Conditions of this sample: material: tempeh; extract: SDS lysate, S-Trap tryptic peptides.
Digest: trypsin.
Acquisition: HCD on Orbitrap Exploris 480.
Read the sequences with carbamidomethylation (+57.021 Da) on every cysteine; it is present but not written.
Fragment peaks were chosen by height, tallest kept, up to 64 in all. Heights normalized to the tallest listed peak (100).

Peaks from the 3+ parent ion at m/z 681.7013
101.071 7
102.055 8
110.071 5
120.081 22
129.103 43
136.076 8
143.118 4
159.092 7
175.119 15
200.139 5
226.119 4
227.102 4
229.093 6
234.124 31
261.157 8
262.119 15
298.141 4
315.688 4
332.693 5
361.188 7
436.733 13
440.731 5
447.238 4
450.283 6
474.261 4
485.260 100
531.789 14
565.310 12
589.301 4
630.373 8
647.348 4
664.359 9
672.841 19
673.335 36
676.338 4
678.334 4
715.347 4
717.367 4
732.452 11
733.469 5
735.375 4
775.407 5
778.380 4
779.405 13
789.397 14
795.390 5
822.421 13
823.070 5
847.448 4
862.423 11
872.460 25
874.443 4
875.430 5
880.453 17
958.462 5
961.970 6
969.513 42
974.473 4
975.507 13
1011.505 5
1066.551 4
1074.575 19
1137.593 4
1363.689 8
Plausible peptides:
1. NNNPFKFLVPPQESQKR	0.99
Monoisotopic mass: 2042.0698 Da
Cleavages seen: 9 of 16
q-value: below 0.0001
Explained peaks: 101.071 (immonium Q), 102.055 (immonium E), 120.081 (immonium F), 175.119 (y1), 229.093 (b2), 436.733 (y7^2), 485.260 (y8^2), 647.348 (y5), 715.347 (b6), 775.407 (y6), 862.423 (b7), 872.460 (y7), 969.513 (y8), 975.507 (b8), 1074.575 (b9)
Probable second peptide in the scan: NFVSEKVNDMAKPEASVTDVDFKR/4 at m/z 682.34, with 262.119 (b2), 361.188 (b3), 450.283 (y3), 565.310 (y4), 779.405 (y6), 880.453 (y7), 1066.551 (y9), 1137.593 (y10), 1363.689 (y12)